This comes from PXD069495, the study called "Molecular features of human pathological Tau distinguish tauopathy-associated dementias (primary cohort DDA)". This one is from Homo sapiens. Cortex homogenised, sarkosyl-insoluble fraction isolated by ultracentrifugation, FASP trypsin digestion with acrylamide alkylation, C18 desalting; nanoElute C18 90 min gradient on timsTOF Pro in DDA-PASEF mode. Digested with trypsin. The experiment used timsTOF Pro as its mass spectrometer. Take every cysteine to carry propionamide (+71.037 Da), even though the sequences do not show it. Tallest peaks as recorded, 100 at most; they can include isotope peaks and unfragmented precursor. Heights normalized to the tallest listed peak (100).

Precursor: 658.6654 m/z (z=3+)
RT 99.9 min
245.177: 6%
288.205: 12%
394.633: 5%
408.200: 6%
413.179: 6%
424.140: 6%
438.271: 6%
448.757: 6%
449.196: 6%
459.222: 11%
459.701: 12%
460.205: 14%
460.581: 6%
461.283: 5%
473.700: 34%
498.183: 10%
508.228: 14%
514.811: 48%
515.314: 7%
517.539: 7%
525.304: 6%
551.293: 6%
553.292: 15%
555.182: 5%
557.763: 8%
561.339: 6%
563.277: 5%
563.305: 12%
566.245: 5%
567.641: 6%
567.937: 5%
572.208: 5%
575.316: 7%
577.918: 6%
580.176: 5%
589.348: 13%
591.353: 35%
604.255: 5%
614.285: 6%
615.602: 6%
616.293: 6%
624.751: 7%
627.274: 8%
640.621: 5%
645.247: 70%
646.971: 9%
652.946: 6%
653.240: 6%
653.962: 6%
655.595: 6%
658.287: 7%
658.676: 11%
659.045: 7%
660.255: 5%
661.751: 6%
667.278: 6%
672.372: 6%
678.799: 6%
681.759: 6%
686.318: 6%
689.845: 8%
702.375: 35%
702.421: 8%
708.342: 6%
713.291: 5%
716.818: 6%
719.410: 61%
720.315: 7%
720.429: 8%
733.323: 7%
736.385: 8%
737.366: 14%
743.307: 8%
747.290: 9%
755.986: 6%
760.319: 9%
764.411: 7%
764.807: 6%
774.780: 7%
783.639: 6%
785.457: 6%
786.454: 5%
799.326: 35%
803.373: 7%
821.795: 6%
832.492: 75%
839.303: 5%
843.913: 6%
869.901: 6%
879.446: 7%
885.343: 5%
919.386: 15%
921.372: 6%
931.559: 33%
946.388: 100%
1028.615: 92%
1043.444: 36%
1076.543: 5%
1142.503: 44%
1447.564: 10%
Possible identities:
1) DACHFPGFPVLQSFLPK: near certain
Mods: only the fixed ones
Formula: C94H136N22O23S
Calculated monoisotopic mass: 1972.9869 Da
Error: -6.4 ppm
Cleavages seen: 8 of 16
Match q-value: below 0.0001
Taxon: Homo sapiens
Precursor neutral mass: 1972.974 Da
Order not shown by the fragments: D1-H4, P6-G7, S13-K17
Peak annotations:
438.271 → internal-PVLQ
473.700 → b8^2+
498.183 → b4
514.811 → y9^2+
515.314 → y9^2+ M+1
525.304 → internal-PVLQS
591.353 → y5
645.247 → b5
672.372 → internal-PVLQSF
702.375 → y6-NH3
719.410 → y6
799.326 → b7
832.492 → y7
931.559 → y8
946.388 → b8
1028.615 → y9
1043.444 → b9
1142.503 → b10